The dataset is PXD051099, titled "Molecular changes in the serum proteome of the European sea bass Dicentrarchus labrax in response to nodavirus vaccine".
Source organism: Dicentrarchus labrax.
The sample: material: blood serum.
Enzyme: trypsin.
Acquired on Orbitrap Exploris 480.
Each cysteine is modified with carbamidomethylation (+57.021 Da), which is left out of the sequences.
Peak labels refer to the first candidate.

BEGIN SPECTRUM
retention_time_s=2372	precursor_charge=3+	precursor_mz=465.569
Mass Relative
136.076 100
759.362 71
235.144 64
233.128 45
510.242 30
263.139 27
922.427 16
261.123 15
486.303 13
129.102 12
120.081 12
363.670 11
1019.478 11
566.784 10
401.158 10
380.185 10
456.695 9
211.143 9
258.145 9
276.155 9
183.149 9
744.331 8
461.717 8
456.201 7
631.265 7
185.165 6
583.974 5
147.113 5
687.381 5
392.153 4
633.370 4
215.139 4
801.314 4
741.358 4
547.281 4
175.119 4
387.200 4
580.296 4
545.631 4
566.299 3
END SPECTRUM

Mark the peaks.
imm Y (136.076), y6 (759.362), a2 (235.144), int. PY-28 (233.128), y8^2+ (510.242), b2 (263.139), y7 (922.427), int. PY (261.123), y1-18 (129.102), y8 (1019.478), y9^2+ (566.784), y6^2+ (380.185), int. LP (211.143), y2-18 (258.145), y2 (276.155), int. LP-28 (183.149), int. PYPDRD (744.331), y7^2+ (461.717), y1 (147.113), y6-18 (741.358), y4 (547.281)

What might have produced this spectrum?
YVLPYPDRDEK (confidence 99%)

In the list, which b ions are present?
b2.

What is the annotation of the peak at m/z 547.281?
Ion y4 is the peak at m/z 547.281: the last 4 residues (RDEK), charge 1+.

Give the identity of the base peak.
The ion at m/z 136.076 is imm Y, corresponding to the immonium ion of tyrosine.